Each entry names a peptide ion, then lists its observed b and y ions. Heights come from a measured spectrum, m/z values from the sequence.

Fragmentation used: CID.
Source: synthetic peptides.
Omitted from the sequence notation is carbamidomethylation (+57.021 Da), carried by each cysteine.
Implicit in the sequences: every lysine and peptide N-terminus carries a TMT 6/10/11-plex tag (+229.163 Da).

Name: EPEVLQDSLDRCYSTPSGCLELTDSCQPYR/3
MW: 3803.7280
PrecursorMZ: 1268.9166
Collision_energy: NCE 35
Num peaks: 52
359.213 40 b1
435.235 20 y3
456.266 10 b2
585.308 100 b3
684.377 60 b4
691.324 10 y11^2+
723.324 20 y5
756.399 40 b11^2+
771.340 10 y12^2+
797.461 70 b5
810.356 889 y6
836.414 20 b12^2+
843.367 10 y14^2+
891.893 20 y15^2+
917.946 40 b13^2+
925.383 110 y7
942.417 30 y16^2+
961.462 40 b14^2+
1011.986 90 b15^2+
1026.431 50 y8
1040.546 470 b7
1060.512 20 b16^2+
1067.464 30 y18^2+
1104.028 70 b17^2+
1127.578 30 b8
1132.539 30 b18^2+
1139.515 140 y9
1212.554 80 b19^2+
1225.530 999 y20^2+
1240.662 150 b9
1283.044 20 y21^2+
1333.617 130 b21^2+
1339.586 50 y22^2+
1355.689 350 b10
1381.642 50 y11
1383.102 819 y23^2+
1390.159 50 b22^2+
1440.683 60 b23^2+
1498.197 799 b24^2+
1511.790 10 b11
1541.672 30 y12
1561.187 50 y26^2+
1598.694 40 y13
1610.721 100 y27^2+
1621.728 40 b26^2+
1685.726 40 y14
1723.769 569 y29^2+
1782.779 90 y15
1815.815 90 b29^2+
1834.884 10 b13
1883.826 30 y16
1970.858 10 y17

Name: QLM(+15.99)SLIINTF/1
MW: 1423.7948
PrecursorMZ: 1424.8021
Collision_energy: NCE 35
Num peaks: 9
471.313 80 b2
618.348 90 b3
705.380 120 b4
818.464 470 b5
931.548 999 b6
1044.632 989 b7
1067.581 20 y9
1158.675 519 b8
1259.723 450 b9

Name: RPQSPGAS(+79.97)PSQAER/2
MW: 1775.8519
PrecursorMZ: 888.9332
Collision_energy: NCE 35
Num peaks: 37
304.162 50 y2
375.199 40 y3
386.271 260 b1
427.674 30 y7^2+
462.267 30 b7^2+
463.192 30 y8^2+
483.324 40 b2
491.703 30 y9^2+
503.257 60 y4
540.229 30 y10^2+
545.766 40 b8^2+
583.746 40 y11^2+
590.289 20 y5
594.292 30 b9^2+
611.383 80 b3
637.808 20 b10^2+
647.775 40 y12^2+
687.342 999 y6
696.301 70 y13^2+
698.415 190 b4
737.356 20 b12^2+
795.467 120 b5
801.877 200 b13^2+
852.489 210 b6
854.340 140 y7
923.526 70 b7
925.378 10 y8
982.399 110 y9
1079.452 150 y10
1090.524 60 b8
1187.577 10 b9
1274.609 20 b10
1294.542 110 y12
1391.595 280 y13
1402.668 30 b11
1473.705 30 b12
1602.747 90 b13

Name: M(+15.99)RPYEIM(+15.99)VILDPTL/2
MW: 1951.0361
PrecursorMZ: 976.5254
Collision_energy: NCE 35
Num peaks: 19
330.202 30 y3
445.229 10 y4
591.796 30 b7^2+
641.330 40 b8^2+
671.397 10 y6
697.872 80 b9^2+
754.414 70 b10^2+
770.466 20 y7
788.426 10 y13^2+
811.928 999 b11^2+
860.454 30 b12^2+
910.978 90 b13^2+
922.465 20 b5
1035.549 20 b6
1182.585 10 b7
1281.653 20 b8
1394.737 30 b9
1507.821 20 b10
1622.848 50 b11